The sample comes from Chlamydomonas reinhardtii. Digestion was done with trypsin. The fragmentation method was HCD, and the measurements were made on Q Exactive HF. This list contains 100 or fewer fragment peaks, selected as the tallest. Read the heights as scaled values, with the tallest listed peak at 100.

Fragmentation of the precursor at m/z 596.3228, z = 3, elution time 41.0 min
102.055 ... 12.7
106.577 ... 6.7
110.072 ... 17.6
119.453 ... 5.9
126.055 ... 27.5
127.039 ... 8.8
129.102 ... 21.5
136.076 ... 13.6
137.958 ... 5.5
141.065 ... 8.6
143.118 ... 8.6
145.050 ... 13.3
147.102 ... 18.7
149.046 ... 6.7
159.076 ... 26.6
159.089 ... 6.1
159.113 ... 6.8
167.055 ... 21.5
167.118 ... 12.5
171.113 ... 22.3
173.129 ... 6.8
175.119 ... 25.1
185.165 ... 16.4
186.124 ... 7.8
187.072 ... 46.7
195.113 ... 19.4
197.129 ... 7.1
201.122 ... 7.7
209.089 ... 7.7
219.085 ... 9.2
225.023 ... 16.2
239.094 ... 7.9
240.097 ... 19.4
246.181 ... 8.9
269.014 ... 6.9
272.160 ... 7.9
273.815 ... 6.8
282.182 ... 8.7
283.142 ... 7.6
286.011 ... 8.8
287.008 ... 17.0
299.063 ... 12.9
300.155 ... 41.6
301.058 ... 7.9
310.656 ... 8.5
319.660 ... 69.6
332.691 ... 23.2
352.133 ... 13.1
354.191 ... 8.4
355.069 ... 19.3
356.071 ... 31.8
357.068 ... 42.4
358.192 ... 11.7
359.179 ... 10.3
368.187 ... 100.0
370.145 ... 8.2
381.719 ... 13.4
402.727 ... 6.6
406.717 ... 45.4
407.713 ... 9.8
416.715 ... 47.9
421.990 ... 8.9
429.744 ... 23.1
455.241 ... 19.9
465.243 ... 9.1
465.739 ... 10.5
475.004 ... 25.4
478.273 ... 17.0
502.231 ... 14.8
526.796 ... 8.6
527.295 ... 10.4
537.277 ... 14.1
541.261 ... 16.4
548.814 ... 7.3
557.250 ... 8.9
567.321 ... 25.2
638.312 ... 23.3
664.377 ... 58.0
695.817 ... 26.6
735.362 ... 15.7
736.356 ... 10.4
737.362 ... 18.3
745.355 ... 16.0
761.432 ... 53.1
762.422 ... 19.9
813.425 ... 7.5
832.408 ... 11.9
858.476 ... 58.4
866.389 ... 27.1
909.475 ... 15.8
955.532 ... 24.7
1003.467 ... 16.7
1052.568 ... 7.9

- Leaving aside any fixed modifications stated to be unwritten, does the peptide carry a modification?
  No.

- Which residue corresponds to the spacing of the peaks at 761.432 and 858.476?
  The step is 97.044; proline (P) has residue mass 97.053 and matches it.

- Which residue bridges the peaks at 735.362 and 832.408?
  Observed difference: 97.046. Matching residue: proline (P). Residue mass: 97.053.

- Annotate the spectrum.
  [(102.055, "E immonium"), (175.119, "y1"), (186.124, "b2"), (310.656, "b6-H2O++"), (319.660, "b6++"), (332.691, "y6++"), (359.179, "b7-H2O++"), (368.187, "b7++"), (407.713, "b8-H2O++"), (416.715, "b8++"), (429.744, "y8++"), (465.243, "b9++"), (478.273, "y9++"), (526.796, "y10++"), (527.295, "y10++ isotope"), (541.261, "b5"), (567.321, "y5"), (638.312, "b6"), (664.377, "y6"), (735.362, "b7"), (761.432, "y7"), (832.408, "b8"), (858.476, "y8"), (955.532, "y9"), (1052.568, "y10")]

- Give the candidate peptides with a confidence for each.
  GKEEPPPPPPPPPPPTR - very high, 99%

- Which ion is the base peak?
  m/z 368.187: b7++, the first 7 residues (GKEEPPP), charge 2+.

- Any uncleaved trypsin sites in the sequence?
  Missed cleavages: 1; C-terminal to K2.

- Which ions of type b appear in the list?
  b2, b5, b6, b7, b8 and b9.